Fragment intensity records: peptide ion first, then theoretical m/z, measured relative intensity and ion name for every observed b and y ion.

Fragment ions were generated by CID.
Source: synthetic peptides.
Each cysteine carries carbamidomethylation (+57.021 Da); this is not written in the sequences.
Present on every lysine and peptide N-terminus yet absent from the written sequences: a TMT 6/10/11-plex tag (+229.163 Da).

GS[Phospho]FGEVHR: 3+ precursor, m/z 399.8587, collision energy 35
156.593 19 y2(2+)
175.119 42 y1
206.127 57 y3(2+)
270.648 26 y4(2+)
287.192 8 b1
299.159 28 y5(2+)
312.178 90 y2
372.693 100 y6(2+)
411.246 95 y3
454.190 27 b2
456.192 2 y7(2+)
512.229 27 b7(2+)
540.289 27 y4
597.310 7 y5
601.258 12 b3
658.280 19 b4
787.323 30 b5
886.391 5 b6

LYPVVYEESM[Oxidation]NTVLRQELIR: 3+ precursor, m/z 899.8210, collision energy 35
343.254 33 b1
506.318 67 b2
801.507 67 b5
802.925 33 y13(2+)
867.446 100 y14(2+)
1093.613 33 b7
1096.573 100 y18(2+)
1149.088 33 b17(2+)
1178.104 67 y19(2+)
1262.172 33 b19(2+)

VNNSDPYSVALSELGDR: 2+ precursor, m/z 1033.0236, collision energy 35
329.239 4 b1
443.282 3 b2
460.251 4 y4
557.324 3 b3
589.294 1 y5
644.357 4 b4
676.326 4 y6
759.383 97 b5
789.410 4 y7
860.447 7 y8
959.516 3 y9
1046.548 3 y10
1106.532 2 b8
1205.600 4 b9
1276.637 5 b10
1306.664 100 y12
1389.721 4 b11
1421.691 4 y13
1476.753 1 b12
1508.723 2 y14
1605.796 3 b13
1622.766 1 y15
1736.809 4 y16
1890.928 6 b16

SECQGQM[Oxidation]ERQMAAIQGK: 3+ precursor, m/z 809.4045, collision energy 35
433.297 50 y2
561.356 50 y3
616.361 100 y9(2+)
745.477 50 y5
933.429 50 b14(2+)

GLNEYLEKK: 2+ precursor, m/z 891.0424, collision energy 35
287.192 13 b1
376.276 42 y1
400.276 14 b2
488.334 4 y4(2+)
514.319 30 b3
569.865 21 y5(2+)
634.387 8 y6(2+)
643.361 63 b4
691.408 19 y7(2+)
703.408 43 b8(2+)
733.534 100 y2
747.950 12 y8(2+)
806.425 53 b5
862.576 42 y3
919.509 34 b6
975.660 44 y4
1048.551 92 b7
1138.724 68 y5
1267.766 19 y6
1381.809 31 y7
1405.809 27 b8
1494.893 8 y8

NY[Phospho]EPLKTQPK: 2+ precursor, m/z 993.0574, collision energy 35
344.213 11 b1
376.276 63 y1
473.328 100 y2
530.350 5 y5(2+)
587.243 16 b2
601.387 24 y3
635.418 13 y7(2+)
642.344 6 b6(2+)
692.868 3 b7(2+)
699.940 11 y8(2+)
702.435 38 y4
716.285 59 b3
756.897 11 b8(2+)
805.423 21 b9(2+)
813.338 10 b4
821.455 23 y9(2+)
926.422 47 b5
1059.693 36 y5
1172.777 5 y6
1269.829 65 y7
1283.680 27 b6
1384.728 10 b7
1398.872 10 y8
1512.786 42 b8
1609.839 7 b9
1641.902 4 y9

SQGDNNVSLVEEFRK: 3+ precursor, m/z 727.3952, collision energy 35
317.202 9 b1
340.226 28 y3(2+)
376.276 19 y1
404.748 21 y4(2+)
445.261 7 b2
469.269 4 y5(2+)
502.282 5 b3
518.803 6 y6(2+)
532.377 2 y2
575.345 5 y7(2+)
617.309 57 b4
618.861 22 y8(2+)
668.395 7 y9(2+)
679.445 7 y3
731.352 3 b5
782.438 100 y11(2+)
808.488 6 y4
839.952 7 y12(2+)
845.395 20 b6
868.462 24 y13(2+)
902.955 11 b14(2+)
932.492 19 y14(2+)
937.530 14 y5
944.464 14 b7
1031.495 7 b8
1036.599 11 y6
1144.580 7 b9
1149.683 3 y7
1236.715 10 y8
1243.648 4 b10
1335.783 2 y9
1372.691 10 b11
1501.733 8 b12
1563.869 1 y11